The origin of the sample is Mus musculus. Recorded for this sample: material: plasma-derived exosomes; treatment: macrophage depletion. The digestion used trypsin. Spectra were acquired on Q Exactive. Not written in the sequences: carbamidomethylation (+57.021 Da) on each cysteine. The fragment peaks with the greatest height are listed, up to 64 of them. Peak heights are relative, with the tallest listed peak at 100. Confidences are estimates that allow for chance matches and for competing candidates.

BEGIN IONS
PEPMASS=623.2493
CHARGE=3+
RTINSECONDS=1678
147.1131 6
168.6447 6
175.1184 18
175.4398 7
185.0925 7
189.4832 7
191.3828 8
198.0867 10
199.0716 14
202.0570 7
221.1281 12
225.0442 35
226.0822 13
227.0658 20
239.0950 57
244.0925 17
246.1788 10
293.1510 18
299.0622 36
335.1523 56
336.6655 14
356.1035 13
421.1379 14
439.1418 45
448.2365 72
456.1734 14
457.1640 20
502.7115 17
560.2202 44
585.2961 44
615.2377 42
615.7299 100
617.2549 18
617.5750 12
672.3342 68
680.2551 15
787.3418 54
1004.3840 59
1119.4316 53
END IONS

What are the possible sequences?
QDETFQDGCDSHLCR
Certainty: 99%

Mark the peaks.
175.1184: y(1)
226.0822: b(2)-H2O
227.0658: b(2)-NH3
244.0925: b(2)
293.1510: y(4)^2
335.1523: y(2)
336.6655: y(5)^2
356.1035: b(3)-NH3
448.2365: y(3)
456.1734: b(4)-H2O
457.1640: b(4)-NH3
502.7115: y(8)^2
560.2202: y(9)^2
585.2961: y(4)
615.2377: y(10)-H2O^2
615.7299: y(10)-NH3^2
617.2549: prec-H2O^3
617.5750: prec-NH3^3
672.3342: y(5)
787.3418: y(6)
1004.3840: y(8)
1119.4316: y(9)